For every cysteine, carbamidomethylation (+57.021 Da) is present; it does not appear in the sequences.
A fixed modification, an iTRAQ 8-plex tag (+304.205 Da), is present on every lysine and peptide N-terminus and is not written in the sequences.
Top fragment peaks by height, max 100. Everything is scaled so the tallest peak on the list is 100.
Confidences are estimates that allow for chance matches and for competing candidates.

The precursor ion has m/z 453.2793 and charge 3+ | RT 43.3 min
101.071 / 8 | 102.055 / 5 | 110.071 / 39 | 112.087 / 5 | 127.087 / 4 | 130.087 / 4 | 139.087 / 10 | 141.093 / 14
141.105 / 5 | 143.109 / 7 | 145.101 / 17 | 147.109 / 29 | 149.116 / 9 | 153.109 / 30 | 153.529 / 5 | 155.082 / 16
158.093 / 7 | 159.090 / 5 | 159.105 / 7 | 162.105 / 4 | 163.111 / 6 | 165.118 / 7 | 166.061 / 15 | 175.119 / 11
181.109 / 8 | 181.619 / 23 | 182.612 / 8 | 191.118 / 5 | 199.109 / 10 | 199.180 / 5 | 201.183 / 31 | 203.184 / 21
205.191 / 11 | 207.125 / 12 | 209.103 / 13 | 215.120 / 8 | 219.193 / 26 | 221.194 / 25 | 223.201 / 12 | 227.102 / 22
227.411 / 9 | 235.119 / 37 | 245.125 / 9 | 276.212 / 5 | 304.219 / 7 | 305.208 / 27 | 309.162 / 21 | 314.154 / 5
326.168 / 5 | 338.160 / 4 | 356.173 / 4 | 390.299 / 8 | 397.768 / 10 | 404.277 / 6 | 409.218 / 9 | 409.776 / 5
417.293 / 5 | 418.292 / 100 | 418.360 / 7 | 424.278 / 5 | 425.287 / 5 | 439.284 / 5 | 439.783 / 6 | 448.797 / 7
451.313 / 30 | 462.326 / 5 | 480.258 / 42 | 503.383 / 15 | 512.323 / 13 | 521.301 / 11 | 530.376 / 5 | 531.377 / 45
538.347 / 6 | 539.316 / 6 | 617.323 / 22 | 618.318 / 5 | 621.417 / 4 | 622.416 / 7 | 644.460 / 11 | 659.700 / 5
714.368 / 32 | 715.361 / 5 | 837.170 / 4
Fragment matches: 175.119 -> y1, 409.218 -> y3, 480.258 -> y4, 617.323 -> y5, 309.162 -> y5++, 714.368 -> y6, 418.292 -> b1, 531.377 -> b2, 644.460 -> b3, 158.093 -> y1-NH3, 245.125 -> y2-NH3, 390.299 -> a1, 503.383 -> a2, 356.173 -> HAF internal, 110.071 -> imm. H, 112.087 -> imm. R-NH3
Likeliest peptide: LLLPHAFSR (confidence 0.99)
Molecular formula: C57[13C]7H104N17[15N]O14 | Mass error: -1.8 ppm | Share of listed intensity explained: 35% | Bond coverage: 7 of 8 | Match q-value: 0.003 | From protein: Proline rich mitotic checkpoint control factor (PRCC, A0A452FYQ5) | Position in protein: 199-207 | Taxon: Capra hircus | Order not shown by the fragments: F7-S8

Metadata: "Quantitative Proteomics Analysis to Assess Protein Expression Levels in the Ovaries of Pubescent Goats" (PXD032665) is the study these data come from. The specimen is from Capra hircus. The study compares ovarian protein abundance between prepubertal and pubertal goats of an indigenous breed to find proteins linked to puberty onset. Left ovaries from three prepubertal and three pubertal goats were labelled with iTRAQ, pooled and analysed together by LC-MS/MS. Sample details: strain: Anhui white goat; material: ovary; itraq mix: prepubertal and pubertal ovaries. Peptides were produced with trypsin as the protease. Recorded on Q Exactive HF.